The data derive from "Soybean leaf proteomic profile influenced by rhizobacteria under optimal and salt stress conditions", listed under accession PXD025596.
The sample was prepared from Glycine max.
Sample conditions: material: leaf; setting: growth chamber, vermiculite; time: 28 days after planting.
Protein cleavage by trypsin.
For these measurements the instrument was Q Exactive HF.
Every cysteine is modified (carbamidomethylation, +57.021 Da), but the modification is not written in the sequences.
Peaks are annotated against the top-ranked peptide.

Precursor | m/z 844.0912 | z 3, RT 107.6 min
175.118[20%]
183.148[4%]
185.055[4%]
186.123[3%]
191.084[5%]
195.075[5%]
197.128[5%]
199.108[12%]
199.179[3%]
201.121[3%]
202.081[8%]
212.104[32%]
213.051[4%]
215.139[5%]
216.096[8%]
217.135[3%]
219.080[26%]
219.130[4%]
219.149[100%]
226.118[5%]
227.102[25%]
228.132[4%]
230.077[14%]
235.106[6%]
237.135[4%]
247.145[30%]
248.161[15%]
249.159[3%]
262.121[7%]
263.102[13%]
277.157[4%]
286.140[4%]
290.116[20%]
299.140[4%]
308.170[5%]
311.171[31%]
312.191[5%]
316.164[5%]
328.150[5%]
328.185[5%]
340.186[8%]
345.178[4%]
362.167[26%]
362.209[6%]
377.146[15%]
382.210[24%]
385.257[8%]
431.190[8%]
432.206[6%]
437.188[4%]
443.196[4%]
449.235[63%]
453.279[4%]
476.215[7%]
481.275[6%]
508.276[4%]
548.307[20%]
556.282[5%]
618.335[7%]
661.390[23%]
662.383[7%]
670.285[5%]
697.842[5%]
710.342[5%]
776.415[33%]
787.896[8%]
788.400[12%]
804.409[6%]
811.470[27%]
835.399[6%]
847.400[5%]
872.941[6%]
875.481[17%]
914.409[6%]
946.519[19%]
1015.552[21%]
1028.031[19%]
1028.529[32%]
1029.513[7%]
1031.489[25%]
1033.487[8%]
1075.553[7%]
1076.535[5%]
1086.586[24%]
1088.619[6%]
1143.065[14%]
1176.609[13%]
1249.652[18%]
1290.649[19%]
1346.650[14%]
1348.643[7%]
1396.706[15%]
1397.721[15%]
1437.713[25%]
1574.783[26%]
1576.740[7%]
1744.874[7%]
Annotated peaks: 248.161: y2, 362.209: y3, 449.235: y4, 548.307: y5, 661.390: y6, 776.415: y7, 875.481: y8, 946.519: y9, 1075.553: y10, 1176.609: y11, 1290.649: y12, 1437.713: y13, 1574.783: y14, 787.896: y14²⁺, 1744.874: y16, 872.941: y16²⁺, 1028.031: y19²⁺, 247.145: b2, 362.167: b3, 476.215: b4, 345.178: y3-NH3, 432.206: y4-NH3, 670.285: b6-NH3, 1076.535: b10-NH3, 219.149: a2, 202.081: SN internal, 212.104: NP internal, 216.096: NT internal, 230.077: DN internal, 235.106: FD-CO internal, 237.135: VH internal, 262.121: FN internal, 263.102: FD internal, 286.140: AVD internal, 308.170: AVH internal, 311.171: PNV internal, 328.185: VDL internal, 377.146: FDN internal, 382.210: PNVA internal, 481.275: PNVAV internal, 618.335: PNVAVH internal, 788.400: y14²⁺ M+1, 1028.529: y19²⁺ M+1
Top candidate: VFDNPNVAVHFNTEAVDLVSNTK
How sure: almost certain
Not ruled out: none close
Molecular formula: C112H172N30O37; Calculated mass: 2529.2500 Da; Precursor mass error: +0.7 ppm; Bond coverage: 17 of 22; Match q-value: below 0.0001; Protein match: Thioredoxin reductase (LOC100794561, I1JGA5); Position in protein: 267-289; Species: Glycine max; Stretches of unproven order: V1-F2, P5-V7, A8-V9, T22-K23